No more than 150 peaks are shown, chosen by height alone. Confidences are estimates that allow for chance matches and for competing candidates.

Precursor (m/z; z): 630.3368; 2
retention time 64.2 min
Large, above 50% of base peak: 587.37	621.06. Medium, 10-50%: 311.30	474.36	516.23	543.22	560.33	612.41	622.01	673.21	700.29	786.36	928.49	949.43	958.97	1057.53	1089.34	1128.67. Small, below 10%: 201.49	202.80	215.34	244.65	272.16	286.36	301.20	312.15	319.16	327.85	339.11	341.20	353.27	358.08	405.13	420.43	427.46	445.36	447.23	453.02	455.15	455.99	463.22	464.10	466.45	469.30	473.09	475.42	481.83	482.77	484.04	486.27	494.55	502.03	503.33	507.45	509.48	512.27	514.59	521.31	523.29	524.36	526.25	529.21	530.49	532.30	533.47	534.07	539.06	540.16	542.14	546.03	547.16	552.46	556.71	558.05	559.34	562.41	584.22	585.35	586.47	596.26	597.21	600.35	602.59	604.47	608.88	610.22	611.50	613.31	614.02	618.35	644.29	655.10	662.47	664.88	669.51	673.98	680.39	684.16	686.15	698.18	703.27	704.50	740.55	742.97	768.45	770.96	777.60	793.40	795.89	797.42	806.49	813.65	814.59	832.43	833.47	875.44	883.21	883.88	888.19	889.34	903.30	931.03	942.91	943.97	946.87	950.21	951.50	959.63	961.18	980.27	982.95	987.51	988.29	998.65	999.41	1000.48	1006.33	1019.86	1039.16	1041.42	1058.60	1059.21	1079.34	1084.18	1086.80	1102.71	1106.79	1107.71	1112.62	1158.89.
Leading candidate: MAEDLILYGTK(+6.02) 99%
Mods: a heavy SILAC label on K11 | Chemical formula: C50[13C]6H92N12O18S | Calculated monoisotopic mass: 1258.6575 Da | Precursor mass error: +1.3 ppm | Intensity explained: 43% | Backbone bonds with an ion: 7 of 10 | Order not fixed by the main ion series: D4-L5, G9-K11
Peak annotations: 621.06 is prec-H2O++; 587.37 is y5; 474.36 is y4; 700.29 is y6; 1057.53 is y9; 786.36 is b7; 560.33 is b5; 928.49 is y8; 949.43 is b8; 311.30 is y3; 1089.34 is b10-H2O; 1128.67 is y10; 673.21 is b6; 1058.60 is y9 M+1; 475.42 is y4 M+1

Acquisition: The sample was prepared from Mus musculus. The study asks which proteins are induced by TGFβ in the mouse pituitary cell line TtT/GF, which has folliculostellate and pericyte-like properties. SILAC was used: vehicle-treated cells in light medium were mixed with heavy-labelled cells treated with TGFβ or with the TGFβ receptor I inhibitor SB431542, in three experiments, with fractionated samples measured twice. The sample: strain: TtT/GF; material: cultured cells; silac mix: vehicle (light) and SB431542 TGFβ receptor I inhibitor (heavy); fraction: fraction 3. enzyme=trypsin. Measurements were performed with LTQ Orbitrap as the instrument. Fragment m/z values are accurate only to about 0.5.